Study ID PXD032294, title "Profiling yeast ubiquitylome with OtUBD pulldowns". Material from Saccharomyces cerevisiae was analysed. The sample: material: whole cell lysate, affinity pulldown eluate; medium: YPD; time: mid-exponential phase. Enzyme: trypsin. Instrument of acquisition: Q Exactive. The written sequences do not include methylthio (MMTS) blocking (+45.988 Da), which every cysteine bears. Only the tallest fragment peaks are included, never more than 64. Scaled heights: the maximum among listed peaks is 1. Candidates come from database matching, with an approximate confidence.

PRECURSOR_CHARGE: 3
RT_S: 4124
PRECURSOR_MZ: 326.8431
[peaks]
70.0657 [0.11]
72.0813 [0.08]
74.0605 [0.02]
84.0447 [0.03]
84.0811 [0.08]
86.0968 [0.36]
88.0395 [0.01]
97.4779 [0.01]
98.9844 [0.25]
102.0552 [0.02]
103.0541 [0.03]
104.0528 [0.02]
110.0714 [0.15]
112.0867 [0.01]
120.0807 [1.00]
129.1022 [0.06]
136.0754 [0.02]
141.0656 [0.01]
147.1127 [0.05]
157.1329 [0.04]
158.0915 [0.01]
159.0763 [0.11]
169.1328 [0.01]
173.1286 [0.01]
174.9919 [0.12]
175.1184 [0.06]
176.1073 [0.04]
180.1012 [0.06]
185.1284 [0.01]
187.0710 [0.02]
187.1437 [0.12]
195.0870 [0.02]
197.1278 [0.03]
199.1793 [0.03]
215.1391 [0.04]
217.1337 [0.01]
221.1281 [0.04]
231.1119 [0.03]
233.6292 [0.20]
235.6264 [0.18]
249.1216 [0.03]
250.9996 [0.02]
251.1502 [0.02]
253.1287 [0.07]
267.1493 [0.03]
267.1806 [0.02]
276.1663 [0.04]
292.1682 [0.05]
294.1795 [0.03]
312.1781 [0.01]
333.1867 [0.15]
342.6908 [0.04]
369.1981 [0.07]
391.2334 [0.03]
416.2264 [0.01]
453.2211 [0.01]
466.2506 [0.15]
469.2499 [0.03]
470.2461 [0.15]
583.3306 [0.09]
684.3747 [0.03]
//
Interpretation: FFTLHGTR (confident)
Modified residues: none
Formula: C46H67N13O11
Error: -0.8 ppm
Bonds covered: 7 of 7
Precursor neutral mass: 977.507 Da
Residues the ladder does not order: none
Interpreted peaks: 175.1184 (y1 +R), 276.1663 (y2 +T), 333.1867 (y3 +G), 470.2461 (y4 +H), 235.6264 (y4^2), 583.3306 (y5 +L), 292.1682 (y5^2), 684.3747 (y6 +T), 342.6908 (y6^2), 416.2264 (y7^2 +F), 158.0915 (y1-NH3), 453.2211 (y4-NH3), 267.1493 (a2), 141.0656 (internal GT-H2O), 159.0763 (internal GT), 187.1437 (internal TL-CO), 195.0870 (internal HG), 197.1278 (internal TL-H2O), 215.1391 (internal TL), 221.1281 (internal FT-CO), 231.1119 (internal FT-H2O), 249.1216 (internal FT), 251.1502 (internal LH), 74.0605 (Imm-T), 86.0968 (Imm-L/I), 110.0714 (Imm-H), 112.0867 (Imm-R-NH3), 120.0807 (Imm-F)